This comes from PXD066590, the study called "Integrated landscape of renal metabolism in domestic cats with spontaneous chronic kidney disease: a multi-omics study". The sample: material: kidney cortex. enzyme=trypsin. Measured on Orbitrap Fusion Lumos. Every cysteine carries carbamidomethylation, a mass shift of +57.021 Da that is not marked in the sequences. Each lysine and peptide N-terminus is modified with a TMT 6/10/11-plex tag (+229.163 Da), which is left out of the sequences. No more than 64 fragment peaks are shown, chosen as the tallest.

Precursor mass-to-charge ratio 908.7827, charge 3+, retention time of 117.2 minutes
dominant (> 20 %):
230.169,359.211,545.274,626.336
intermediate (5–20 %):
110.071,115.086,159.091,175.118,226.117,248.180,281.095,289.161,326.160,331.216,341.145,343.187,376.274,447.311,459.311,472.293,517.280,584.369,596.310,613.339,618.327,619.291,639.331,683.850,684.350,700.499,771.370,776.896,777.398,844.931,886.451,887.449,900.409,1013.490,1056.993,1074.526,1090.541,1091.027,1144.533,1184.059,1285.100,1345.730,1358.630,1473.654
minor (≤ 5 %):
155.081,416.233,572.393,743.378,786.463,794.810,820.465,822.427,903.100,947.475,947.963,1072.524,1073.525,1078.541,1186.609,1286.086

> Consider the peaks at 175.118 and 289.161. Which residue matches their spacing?
Gap of 114.043 observed, consistent with residue mass 114.043 for asparagine (N).

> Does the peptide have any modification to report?
Yes, it bears deamidation on N11.

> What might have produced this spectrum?
EGEPEELMVDN[Deamidated]WRPAQPLNNR (99%)

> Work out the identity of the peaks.
imm(W) at 159.091; y1 at 175.118; QP internal at 226.117; cleaved tag at 230.169; y2 at 289.161; a1 at 331.216; WR internal at 343.187; b1 at 359.211; b2 at 416.233; a3 at 517.280; b3 at 545.274; y5-17 at 596.310; y5 at 613.339; y10(2+) at 626.336; y11(2+) at 683.850; y11(2+) 13C at 684.350; a5 at 743.378; b5 at 771.370; b6 at 900.409; parent-17(3+) at 903.100; b7 at 1013.490; b8 at 1144.533; b10 at 1358.630; b11 at 1473.654

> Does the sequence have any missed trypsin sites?
None.

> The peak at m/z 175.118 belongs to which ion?
That's y1 at m/z 175.118, in other words the last residue (R), charge 1+.

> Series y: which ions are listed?
y1, y2, y5, y10 and y11.